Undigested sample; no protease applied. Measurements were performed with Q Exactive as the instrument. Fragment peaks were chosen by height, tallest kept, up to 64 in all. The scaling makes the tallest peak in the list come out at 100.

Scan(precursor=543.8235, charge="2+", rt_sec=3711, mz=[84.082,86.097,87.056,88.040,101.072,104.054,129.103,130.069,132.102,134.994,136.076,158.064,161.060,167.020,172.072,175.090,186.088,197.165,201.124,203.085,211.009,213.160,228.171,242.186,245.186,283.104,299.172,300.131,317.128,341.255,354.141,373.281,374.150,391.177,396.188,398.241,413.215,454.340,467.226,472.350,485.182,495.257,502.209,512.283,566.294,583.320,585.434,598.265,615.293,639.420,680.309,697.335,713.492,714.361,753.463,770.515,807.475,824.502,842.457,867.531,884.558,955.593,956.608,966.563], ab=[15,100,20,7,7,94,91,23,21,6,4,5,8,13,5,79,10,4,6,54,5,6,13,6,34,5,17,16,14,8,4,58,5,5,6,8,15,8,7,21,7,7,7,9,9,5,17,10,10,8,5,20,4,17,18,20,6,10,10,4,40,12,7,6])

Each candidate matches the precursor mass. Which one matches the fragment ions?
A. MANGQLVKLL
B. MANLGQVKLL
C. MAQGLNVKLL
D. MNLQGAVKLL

Final answer: A, MANGQLVKLL.

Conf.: very high, 99%
Marked peaks: y1 (132.102); y2 (245.186); y3 (373.281); y4 (472.350); y5 (585.434); y6 (713.492); y7 (770.515); y8 (884.558); y9 (955.593); b2 (203.085); b3 (317.128); b4 (374.150); b5 (502.209); b6 (615.293); b7 (714.361); b8 (842.457); y4-H2O (454.340); y8-NH3 (867.531); b5-NH3 (485.182); b6-NH3 (598.265); b7-NH3 (697.335); b8-NH3(2+) (413.215); a2 (175.090); internal NG (172.072); internal AN (186.088); internal LV (213.160); internal VK (228.171); internal KL (242.186); internal GQL (299.172); internal NGQ (300.131); internal LVK (341.255); internal GQLV (398.241); immonium K-NH3 (84.082); immonium L/I (86.097); immonium N (87.056); immonium Q (101.072); immonium M (104.054)